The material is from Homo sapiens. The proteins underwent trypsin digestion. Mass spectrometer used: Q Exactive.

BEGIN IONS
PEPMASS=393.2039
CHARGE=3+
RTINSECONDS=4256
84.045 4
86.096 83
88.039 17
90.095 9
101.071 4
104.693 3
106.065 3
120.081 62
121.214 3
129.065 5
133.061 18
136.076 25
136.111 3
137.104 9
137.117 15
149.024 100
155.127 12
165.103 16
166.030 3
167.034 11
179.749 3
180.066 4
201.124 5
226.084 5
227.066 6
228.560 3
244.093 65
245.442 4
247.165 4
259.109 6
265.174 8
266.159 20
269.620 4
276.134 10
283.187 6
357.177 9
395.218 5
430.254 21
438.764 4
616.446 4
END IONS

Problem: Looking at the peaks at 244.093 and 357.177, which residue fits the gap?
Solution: Observed 113.084, residue mass 113.084, matched to leucine or isoleucine (L/I).

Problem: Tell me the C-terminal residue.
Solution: K, that is, lysine.

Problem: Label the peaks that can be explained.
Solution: [(86.096, "Imm-L/I"), (244.093, "b2"), (120.081, "Imm-F"), (136.076, "Imm-Y"), (430.254, "y3"), (266.159, "y2-NH3"), (88.039, "a1"), (137.117, "y1-H2O"), (155.127, "y1"), (276.134, "int FQ"), (357.177, "b3"), (265.174, "y2-H2O"), (227.066, "b2-NH3"), (283.187, "y2"), (226.084, "b2-H2O"), (101.071, "Imm-Q"), (84.045, "Imm-Q-NH3")]

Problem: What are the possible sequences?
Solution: DQIYDIFQK(+8.01) (confidence 0.99)

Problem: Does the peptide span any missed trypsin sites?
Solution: No.